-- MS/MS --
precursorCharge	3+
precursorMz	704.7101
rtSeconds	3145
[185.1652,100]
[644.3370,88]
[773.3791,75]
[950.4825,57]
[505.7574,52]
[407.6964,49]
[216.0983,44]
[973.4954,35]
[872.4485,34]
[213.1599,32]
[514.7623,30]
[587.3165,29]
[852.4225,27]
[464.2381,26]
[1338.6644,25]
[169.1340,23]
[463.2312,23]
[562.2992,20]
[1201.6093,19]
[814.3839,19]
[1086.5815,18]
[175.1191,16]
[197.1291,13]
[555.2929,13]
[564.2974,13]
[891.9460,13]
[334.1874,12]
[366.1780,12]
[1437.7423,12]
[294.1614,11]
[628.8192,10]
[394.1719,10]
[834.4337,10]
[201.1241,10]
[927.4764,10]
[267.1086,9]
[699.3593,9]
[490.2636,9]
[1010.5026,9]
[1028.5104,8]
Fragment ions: 175.12 = y1, 490.26 = y4, 587.32 = y5, 294.16 = y5++, 644.34 = y6, 773.38 = y7, 872.45 = y8, 973.50 = y9, 1086.58 = y10, 1201.61 = y11, 1338.66 = y12, 1437.74 = y13, 852.42 = y15++, 950.48 = y17++, 213.16 = b2, 185.17 = a2, 169.13 = internal VP-CO, 197.13 = internal VP, 201.12 = internal TV, 267.11 = internal HE, 334.19 = internal PVH, 366.18 = internal VHE, 463.23 = internal PVHE, 562.30 = internal PVHEV, 699.36 = internal PVHEVH
Best hit: IVPVHEVHDLTVEGPSVER [very strong]
Modifications: none | Precursor mass error: +3.5 ppm | Matched intensity: 69% | Bond coverage: 13 of 18 | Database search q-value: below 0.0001 | Protein: Acetolactate synthase small subunit (Pden_2170, A1B418) | Residues: 94-112 | Taxon: Paracoccus denitrificans | Precursor neutral mass: 2111.108 Da

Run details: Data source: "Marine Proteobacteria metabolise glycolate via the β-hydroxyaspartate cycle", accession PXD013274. Taxon: Paracoccus denitrificans PD1222. Conditions of this sample: strain: PD1222; material: cells; time: mid-exponential phase; extract: SDS lysate, tryptic peptides (SP3). The digesting enzyme was trypsin. Data were collected on Q Exactive.